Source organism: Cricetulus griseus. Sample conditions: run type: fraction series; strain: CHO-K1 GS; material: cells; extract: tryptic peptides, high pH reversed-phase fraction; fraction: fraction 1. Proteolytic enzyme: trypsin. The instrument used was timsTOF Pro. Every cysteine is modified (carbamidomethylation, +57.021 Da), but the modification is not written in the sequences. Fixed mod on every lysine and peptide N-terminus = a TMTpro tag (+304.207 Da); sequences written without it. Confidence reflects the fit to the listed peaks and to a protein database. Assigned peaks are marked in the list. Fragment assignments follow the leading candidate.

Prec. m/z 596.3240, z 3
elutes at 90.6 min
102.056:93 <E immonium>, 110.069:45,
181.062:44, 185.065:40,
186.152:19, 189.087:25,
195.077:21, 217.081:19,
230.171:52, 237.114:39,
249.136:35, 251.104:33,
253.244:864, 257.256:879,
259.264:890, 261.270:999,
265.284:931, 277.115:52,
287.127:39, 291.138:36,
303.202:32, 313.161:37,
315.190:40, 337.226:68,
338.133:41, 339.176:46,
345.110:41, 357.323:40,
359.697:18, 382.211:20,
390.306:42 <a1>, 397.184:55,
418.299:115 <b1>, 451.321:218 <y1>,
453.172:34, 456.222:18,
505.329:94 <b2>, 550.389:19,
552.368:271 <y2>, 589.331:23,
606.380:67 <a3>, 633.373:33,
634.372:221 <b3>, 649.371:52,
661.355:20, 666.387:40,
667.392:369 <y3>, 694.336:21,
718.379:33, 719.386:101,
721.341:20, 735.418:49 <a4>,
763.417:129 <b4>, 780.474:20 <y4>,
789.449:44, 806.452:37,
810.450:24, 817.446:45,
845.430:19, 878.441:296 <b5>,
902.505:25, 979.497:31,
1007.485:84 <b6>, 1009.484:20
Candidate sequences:
  ISEEDELDTK (confidence 0.99)
Mods: only the fixed ones; Explained intensity: 25%; Cleavages seen: 9 of 9; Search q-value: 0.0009; Protein match: Astrocytic phosphoprotein PEA-15 (PEA15, Q9Z297); Taxon: Cricetulus griseus; Residues whose order the peaks leave open: none